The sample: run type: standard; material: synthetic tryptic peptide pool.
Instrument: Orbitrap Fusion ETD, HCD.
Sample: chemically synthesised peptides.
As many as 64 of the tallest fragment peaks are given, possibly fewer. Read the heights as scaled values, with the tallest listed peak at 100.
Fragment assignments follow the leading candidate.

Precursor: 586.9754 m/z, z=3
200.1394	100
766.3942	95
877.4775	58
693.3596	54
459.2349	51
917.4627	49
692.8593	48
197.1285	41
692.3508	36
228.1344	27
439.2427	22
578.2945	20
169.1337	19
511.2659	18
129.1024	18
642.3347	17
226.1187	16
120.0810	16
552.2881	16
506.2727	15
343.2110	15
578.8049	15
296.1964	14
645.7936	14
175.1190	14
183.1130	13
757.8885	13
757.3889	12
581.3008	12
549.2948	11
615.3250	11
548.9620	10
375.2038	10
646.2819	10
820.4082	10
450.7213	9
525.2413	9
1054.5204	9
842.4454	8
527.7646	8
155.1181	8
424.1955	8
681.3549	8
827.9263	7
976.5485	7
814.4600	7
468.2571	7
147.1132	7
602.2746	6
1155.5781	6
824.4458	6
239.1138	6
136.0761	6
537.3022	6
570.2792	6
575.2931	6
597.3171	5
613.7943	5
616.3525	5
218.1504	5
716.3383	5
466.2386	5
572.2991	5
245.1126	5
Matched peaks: {"y1 +R": 175.12, "y3 +PA": 343.21, "y4 +Y": 506.27, "y5 +W": 692.35, "y6 +Q": 820.41, "y7 +P": 917.46, "y7++": 459.23, "y8 +H": 1054.52, "y8++": 527.76, "y9 +T": 1155.58, "y9++": 578.29, "y10++ +K": 642.33, "y11++ +T": 692.86, "y12++ +F": 766.39, "y12+++": 511.27, "y13+++ +L": 548.96, "b2 +NL": 228.13, "b3 +F": 375.20, "b7": 842.45, "b12++": 757.39, "y7-NH3++": 450.72, "b7-H2O": 824.45, "a2": 200.14, "a7": 814.46, "precursor-NH3+++": 581.30, "int PQ": 226.12, "int TH": 239.11, "int TKTH": 468.26, "imm(F)": 120.08, "imm(Y)": 136.08, "y13+++ isotope": 549.29, "y9++ isotope": 578.80, "y11++ isotope": 693.36, "b12++ isotope": 757.89}
Rank 1: NLFTKTHPQWYPAR (near certain)
PTMs: none; Precursor error: +2.4 ppm; Share of listed intensity explained: 68%; Bond coverage: 13 of 13; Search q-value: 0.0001; Measured neutral mass: 1757.904 Da; Order taken from the database: none